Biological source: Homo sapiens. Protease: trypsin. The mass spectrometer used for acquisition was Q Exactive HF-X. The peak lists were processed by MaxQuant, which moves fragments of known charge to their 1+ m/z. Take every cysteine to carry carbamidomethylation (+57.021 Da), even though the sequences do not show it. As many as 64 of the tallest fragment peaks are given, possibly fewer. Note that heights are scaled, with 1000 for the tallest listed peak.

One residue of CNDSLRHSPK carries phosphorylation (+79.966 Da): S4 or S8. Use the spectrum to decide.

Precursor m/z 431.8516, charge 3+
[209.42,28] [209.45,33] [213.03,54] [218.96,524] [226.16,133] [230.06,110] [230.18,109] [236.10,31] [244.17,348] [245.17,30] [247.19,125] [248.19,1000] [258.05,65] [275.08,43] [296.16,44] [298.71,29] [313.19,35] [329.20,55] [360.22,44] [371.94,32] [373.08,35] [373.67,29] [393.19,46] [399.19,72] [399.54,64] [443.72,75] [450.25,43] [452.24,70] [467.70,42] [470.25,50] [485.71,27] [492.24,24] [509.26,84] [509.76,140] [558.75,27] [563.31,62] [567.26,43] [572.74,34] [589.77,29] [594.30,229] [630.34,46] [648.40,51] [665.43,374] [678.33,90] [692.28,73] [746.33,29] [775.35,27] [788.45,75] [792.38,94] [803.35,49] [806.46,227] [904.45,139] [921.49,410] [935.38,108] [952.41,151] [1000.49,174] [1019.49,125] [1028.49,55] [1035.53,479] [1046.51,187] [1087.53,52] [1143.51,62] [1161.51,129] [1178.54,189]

The site is S8, and the peptide is written CNDSLRHS(ph)PK. Evidence: b6 2+ at 373.67 and b6 at 746.33. Fits S8. Does not fit S4.

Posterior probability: 99%
Fragment assignments:
  244.17 y2
  904.45 y7
  567.26 y9 2+
  275.08 b2
  746.33 b6
  373.67 b6 2+
  226.16 y2-H2O
  313.19 y3-H3PO4
  450.25 y4-H3PO4
  360.22 y6-H3PO4 2+
  806.46 y7-H3PO4
  443.72 y7-H2O 2+
  921.49 y8-H3PO4
  1035.53 y9-H3PO4
  558.75 y9-NH3 2+
  258.05 b2-NH3
  373.08 b3-NH3
  952.41 b8-H3PO4
  399.19 p-H3PO4 3+